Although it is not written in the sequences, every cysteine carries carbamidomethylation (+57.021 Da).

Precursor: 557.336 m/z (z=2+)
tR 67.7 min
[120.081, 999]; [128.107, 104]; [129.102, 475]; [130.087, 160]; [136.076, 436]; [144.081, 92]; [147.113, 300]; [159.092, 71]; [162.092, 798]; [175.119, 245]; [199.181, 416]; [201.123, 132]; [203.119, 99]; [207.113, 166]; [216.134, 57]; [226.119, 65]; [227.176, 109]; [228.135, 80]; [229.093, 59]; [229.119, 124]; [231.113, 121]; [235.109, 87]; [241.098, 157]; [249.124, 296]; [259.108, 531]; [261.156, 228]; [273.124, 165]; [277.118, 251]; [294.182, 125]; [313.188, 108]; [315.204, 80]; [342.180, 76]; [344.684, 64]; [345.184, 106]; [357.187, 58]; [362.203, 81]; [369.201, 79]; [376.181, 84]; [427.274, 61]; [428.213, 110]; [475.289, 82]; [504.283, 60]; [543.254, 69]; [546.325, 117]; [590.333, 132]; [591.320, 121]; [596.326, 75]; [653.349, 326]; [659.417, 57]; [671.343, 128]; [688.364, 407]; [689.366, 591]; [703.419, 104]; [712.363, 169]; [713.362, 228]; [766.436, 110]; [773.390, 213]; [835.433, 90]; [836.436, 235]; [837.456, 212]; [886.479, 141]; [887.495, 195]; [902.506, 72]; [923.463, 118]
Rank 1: LINNLALNTK (0.90)
Modified residues: none
Explained intensity: 16%
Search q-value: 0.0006
Source protein: RZZ complex subunit KNTC1/ROD C-terminal domain-containing protein (A0A8R1WNZ9)
Position in protein: 1531-1540
Measured neutral mass: 1112.657 Da
Order not fixed by the main ion series: N3-L5, N8-T9
What each peak is: 129.10 y1-H2O, 199.18 a2, 147.11 y1, 887.50 y8, 130.09 y1-NH3, 546.33 y5, 227.18 b2, 475.29 y4, 362.20 y3

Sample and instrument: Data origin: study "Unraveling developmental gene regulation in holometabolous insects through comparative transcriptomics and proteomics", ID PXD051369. Species of origin: Bombyx mori. Conditions of this sample: material: whole animal; time: egg, freshly laid (white); stage: egg. Enzymatic digestion was performed using trypsin. How were the spectra acquired? On Orbitrap Exploris 480, using HCD.